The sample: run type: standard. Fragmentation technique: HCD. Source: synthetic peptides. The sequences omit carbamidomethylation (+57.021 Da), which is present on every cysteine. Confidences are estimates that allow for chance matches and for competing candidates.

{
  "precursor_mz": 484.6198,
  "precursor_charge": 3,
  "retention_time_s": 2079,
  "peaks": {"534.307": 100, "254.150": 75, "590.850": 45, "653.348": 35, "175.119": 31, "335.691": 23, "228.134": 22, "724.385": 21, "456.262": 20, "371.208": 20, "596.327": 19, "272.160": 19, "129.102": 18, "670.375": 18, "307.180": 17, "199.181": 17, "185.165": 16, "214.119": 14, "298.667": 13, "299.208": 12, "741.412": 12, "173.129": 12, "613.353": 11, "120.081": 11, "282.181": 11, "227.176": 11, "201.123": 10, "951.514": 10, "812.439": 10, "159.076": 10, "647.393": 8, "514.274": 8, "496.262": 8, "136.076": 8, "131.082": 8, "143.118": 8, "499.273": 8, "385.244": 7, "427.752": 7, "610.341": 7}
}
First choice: ASLLVGGLAGPGGARR (confidence 0.99)
Modifications: none | Calculated monoisotopic mass: 1450.8368 Da | Precursor mass error: +0.5 ppm | Explained intensity: 84% | Observed mass: 1450.838 Da | Order not shown by the fragments: A1-S2, V5-G6, P11-R15
Matched peaks:
175.119 → y(1)
613.353 → y(6)
307.180 → y(6)²⁺
670.375 → y(7)
335.691 → y(7)²⁺
741.412 → y(8)
371.208 → y(8)²⁺
427.752 → y(9)²⁺
456.262 → y(10)²⁺
534.307 → y(12)²⁺
590.850 → y(13)²⁺
647.393 → y(14)²⁺
159.076 → b(2)
272.160 → b(3)
385.244 → b(4)
499.273 → y(5)-NH3
596.327 → y(6)-NH3
298.667 → y(6)-NH3²⁺
653.348 → y(7)-NH3
724.385 → y(8)-NH3
951.514 → y(11)-NH3
254.150 → b(3)-H2O
131.082 → a(2)
173.129 → internal SL-CO
199.181 → internal LL-CO
201.123 → internal SL
214.119 → internal VGG
227.176 → internal LL
228.134 → internal GGL